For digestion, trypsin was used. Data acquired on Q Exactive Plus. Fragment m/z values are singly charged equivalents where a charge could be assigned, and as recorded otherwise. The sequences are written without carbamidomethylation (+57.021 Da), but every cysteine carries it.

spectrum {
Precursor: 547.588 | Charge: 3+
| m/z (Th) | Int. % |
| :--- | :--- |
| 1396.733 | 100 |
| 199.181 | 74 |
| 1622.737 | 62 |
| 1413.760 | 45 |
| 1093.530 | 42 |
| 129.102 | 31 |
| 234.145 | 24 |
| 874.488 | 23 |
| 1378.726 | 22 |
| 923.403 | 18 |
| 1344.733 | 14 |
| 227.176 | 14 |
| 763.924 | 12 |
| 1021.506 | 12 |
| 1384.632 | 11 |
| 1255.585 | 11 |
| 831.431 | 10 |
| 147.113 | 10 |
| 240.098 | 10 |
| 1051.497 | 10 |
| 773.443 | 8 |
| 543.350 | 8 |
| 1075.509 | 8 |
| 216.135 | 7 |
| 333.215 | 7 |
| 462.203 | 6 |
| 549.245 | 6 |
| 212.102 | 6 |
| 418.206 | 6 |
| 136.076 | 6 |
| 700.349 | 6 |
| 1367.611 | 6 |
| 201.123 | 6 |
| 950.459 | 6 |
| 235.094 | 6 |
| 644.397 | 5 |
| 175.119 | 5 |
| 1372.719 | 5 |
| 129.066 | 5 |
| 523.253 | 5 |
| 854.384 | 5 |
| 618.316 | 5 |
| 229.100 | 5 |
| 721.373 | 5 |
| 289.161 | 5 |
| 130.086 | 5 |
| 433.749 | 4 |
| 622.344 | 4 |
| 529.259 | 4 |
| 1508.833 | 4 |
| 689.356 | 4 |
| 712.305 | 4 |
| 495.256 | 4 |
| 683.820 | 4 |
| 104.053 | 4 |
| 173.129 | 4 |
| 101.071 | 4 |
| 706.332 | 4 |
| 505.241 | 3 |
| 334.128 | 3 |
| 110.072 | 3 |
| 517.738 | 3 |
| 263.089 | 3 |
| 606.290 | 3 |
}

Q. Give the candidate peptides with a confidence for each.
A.
1) QQEGFKPNYMENR: 0.99

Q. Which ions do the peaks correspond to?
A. 101.07 a1; 104.05 immonium M; 136.08 immonium Y; 175.12 y1; 240.10 b2-NH3; 289.16 y2; 418.21 y3; 462.20 y7^2; 517.74 y8-NH3^2; 549.25 y4; 683.82 y11-H2O^2; 712.31 y5; 923.40 y7; 1051.50 y8; 1255.59 y10; 1367.61 y11-NH3; 1384.63 y11

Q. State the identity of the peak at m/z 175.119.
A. m/z: 175.119 | Ion: y1 | Description: the last residue (R), charge 1+

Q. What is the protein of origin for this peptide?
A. Paraspeckle component 1 (PSPC1, Q8WXF1), residues 375 to 387.

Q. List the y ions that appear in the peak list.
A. y1, y2, y3, y4, y5, y7, y8, y10 and y11.